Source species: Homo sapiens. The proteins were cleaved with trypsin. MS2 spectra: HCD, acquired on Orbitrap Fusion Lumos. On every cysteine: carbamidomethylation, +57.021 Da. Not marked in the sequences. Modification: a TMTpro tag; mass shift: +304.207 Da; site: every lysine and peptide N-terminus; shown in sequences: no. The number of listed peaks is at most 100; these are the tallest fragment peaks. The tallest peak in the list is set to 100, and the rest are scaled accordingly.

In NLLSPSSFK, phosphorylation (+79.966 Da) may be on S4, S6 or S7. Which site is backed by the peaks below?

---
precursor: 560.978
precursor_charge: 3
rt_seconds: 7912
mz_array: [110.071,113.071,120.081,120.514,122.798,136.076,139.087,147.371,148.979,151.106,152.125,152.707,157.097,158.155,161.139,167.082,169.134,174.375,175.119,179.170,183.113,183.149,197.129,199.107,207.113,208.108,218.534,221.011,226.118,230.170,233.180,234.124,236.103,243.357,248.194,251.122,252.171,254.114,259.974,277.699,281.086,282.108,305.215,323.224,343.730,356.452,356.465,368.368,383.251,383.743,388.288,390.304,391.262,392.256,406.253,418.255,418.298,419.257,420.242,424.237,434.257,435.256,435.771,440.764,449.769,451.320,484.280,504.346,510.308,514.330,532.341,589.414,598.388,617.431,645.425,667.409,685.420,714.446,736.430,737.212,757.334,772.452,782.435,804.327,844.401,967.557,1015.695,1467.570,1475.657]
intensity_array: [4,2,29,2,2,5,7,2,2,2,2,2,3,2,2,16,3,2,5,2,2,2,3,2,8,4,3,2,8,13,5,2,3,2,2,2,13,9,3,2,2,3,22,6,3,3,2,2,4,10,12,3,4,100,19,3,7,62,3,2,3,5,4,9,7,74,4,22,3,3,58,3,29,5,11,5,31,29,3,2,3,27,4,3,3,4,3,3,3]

The site is S4: NLLS(+79.97)PSSFK. y5 2+ at 435.256 and y4 at 772.452 can be matched with the modification on S4, but not with it on S6. The signal assigned to y5 2+ at 435.256, y3 at 685.420 and y4 at 772.452 is compatible with S4 and not with S7.

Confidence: near certain, 99%
Marked peaks:
- immonium F, 120.081
- tag ion, 305.215
- a1, 391.262
- b1, 419.257
- y5 2+, 435.256
- y1, 451.320
- a2, 504.346
- b2-H2O, 514.330
- b2, 532.341
- y2, 598.388
- a3, 617.431
- b3, 645.425
- y3-H2O, 667.409
- y3, 685.420
- b4-H3PO4, 714.446
- y4, 772.452